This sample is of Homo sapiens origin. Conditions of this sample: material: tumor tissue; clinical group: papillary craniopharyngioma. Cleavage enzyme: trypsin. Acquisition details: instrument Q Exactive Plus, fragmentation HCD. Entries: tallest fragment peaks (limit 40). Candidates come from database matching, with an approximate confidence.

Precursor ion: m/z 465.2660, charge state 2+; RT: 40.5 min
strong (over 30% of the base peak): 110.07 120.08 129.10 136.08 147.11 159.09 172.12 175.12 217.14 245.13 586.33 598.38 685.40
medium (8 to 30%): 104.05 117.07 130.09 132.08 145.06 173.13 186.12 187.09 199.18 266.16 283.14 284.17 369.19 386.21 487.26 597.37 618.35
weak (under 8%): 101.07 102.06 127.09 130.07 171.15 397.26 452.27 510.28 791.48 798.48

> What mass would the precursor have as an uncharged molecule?
It comes to 928.517 Da, via (m/z − 1.00728) × 2.

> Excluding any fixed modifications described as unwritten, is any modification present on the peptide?
No modification to report.

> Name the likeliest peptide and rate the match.
MIVVTPNR
Chance of being right: 99%

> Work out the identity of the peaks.
y1: 175.12
y3: 386.21
y4: 487.26
y5: 586.33
y6: 685.40
y7: 798.48
b2: 245.13
y3-17: 369.19
a2: 217.14
immonium M: 104.05

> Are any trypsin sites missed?
Zero missed sites.